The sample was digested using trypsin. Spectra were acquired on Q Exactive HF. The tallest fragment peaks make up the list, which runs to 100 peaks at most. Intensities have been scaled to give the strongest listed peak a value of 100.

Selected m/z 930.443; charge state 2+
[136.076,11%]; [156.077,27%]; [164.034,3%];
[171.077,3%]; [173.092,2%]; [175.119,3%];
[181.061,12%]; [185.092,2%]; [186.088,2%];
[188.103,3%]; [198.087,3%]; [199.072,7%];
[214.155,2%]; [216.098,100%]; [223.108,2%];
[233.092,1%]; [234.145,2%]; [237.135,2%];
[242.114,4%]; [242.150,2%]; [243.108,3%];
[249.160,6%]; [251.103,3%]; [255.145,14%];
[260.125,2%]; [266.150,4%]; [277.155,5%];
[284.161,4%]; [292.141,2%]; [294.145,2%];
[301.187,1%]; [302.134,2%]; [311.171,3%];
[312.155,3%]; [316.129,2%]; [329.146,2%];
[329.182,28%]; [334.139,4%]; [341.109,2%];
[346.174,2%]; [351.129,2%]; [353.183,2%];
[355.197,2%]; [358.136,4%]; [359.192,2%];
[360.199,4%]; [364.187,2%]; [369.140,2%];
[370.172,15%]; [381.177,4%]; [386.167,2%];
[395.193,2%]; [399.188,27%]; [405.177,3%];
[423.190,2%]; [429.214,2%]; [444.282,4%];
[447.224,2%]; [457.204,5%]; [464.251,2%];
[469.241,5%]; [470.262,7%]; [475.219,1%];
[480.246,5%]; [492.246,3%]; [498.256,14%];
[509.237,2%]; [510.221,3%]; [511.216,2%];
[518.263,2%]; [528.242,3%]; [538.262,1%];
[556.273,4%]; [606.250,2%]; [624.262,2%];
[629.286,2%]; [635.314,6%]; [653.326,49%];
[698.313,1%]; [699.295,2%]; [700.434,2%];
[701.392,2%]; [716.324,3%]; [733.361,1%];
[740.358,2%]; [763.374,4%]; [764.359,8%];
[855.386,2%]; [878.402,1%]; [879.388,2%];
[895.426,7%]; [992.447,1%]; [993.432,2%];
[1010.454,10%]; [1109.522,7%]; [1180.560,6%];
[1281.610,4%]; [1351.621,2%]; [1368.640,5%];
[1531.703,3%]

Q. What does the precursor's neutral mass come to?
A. 1858.871 Da, i.e. (m/z − 1.00728) × 2.

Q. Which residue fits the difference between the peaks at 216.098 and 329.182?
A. The residue mass of leucine or isoleucine (L/I) is 113.084, which matches the gap of 113.084.

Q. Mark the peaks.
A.
156.08 y_1
255.15 y_2
370.17 y_3
469.24 y_4
556.27 y_5
653.33 y_6
895.43 y_8
1010.45 y_9
1109.52 y_10
1180.56 y_11
1281.61 y_12
1368.64 y_13
1531.70 y_14
216.10 b_2
329.18 b_3
492.25 b_4
237.14 y_2-H2O
538.26 y_5-H2O
635.31 y_6-H2O
763.37 y_7-H2O
764.36 y_7-NH3
878.40 y_8-NH3
992.45 y_9-H2O
993.43 y_9-NH3
1351.62 y_13-NH3
198.09 b_2-H2O
199.07 b_2-NH3
311.17 b_3-H2O
312.16 b_3-NH3
475.22 b_4-NH3
188.10 a_2
301.19 a_3
464.25 a_4
173.09 internal-TA
185.09 internal-PS
214.16 internal-QI-CO
223.11 internal-YS-CO
233.09 internal-YS-H2O
242.11 internal-STA-H2O
242.15 internal-QI
243.11 internal-NQ
249.16 internal-IY-CO
251.10 internal-YS
260.13 internal-STA
266.15 internal-PSV-H2O
277.16 internal-IY
284.16 internal-PSV
302.13 internal-SVD
329.15 internal-VDN
346.17 internal-IYS-H2O
358.14 internal-DNQ
359.19 internal-STAV
364.19 internal-IYS
399.19 internal-PSVD
423.19 internal-YSTA
457.20 internal-VDNQ
498.26 internal-PSVDV
136.08 imm(Y)

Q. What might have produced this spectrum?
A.
  SQIYSTAVDNQPSVDVH, probability 99%

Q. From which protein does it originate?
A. Chaperone protein DnaK (dnaK, P45554), residues 393 to 409; number of other genes with the same peptide: 1.

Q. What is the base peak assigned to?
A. The signal at m/z 216.098 is annotated b_2: the first 2 residues (SQ), charge 1+.

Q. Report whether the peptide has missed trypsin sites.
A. No missed cleavages.